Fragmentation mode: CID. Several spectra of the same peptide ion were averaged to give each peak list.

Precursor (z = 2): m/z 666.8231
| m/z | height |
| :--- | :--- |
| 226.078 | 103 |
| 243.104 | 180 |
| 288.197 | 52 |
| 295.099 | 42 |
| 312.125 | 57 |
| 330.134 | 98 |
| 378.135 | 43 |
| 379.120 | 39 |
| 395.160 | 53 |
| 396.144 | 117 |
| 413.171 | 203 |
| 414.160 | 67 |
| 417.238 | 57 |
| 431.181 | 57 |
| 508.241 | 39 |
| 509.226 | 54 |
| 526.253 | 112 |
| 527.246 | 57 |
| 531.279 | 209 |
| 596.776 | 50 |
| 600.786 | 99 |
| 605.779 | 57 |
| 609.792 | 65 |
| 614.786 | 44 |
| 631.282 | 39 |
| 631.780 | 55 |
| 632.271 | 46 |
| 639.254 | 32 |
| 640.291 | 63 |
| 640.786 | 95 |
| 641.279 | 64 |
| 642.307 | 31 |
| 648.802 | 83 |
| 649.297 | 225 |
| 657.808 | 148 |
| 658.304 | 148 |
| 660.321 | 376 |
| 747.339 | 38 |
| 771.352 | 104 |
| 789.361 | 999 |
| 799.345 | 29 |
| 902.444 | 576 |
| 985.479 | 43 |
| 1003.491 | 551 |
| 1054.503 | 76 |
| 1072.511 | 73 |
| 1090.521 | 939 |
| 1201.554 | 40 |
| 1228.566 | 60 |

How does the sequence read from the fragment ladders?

A neutral mass of 1331.632 Da follows from the precursor at m/z 666.8231 with charge 2+.

For the y series, read from the C-terminus and start from water plus a proton (19.018):
y2 288.197: +269.179 = perhaps L/I + R (order unknown)
y3 417.238: +129.041 = E
y4 531.279: +114.041 = N
y5 660.321: +129.042 = E
y6 789.361: +129.040 = E
y7 902.444: +113.083 = L/I
y8 1003.491: +101.047 = T
y9 1090.521: +87.030 = S
Step from the final y ion to the whole peptide (MH+): 242.12 = perhaps E + L/I, or K + N, or N + Q (order unknown)

b ions, from the N-terminus, starting at a proton (1.007):
b2 243.104: +242.097 = perhaps N + Q (order unknown)
b3 330.134: +87.030 = S
b4 431.181: +101.047 = T

Result: <gap 242.097>STLEENE<gap 269.179>, incomplete where a mass is shown. I and L are not distinguished.

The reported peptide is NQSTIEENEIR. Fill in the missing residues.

242.097: NQ, 242.102 by calculation
269.179: IR, 269.185 by calculation
Its calculated mass is 1331.632 Da, and the precursor gives 1331.632.

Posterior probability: 99%
Ion assignments: {"226.078": "b2-NH3", "243.104": "b2", "288.197": "y2", "312.125": "b3-H2O", "330.134": "b3", "413.171": "b4-H2O", "414.160": "b4-NH3", "417.238": "y3", "431.181": "b4", "526.253": "b5-H2O", "531.279": "y4", "600.786": "y10-H2O 2+", "609.792": "y10 2+", "642.307": "y5-H2O", "657.808": "precursor-H2O 2+", "658.304": "precursor-NH3 2+", "660.321": "y5", "771.352": "y6-H2O", "789.361": "y6", "902.444": "y7", "985.479": "y8-H2O", "1003.491": "y8", "1072.511": "y9-H2O", "1090.521": "y9", "1201.554": "y10-NH3"}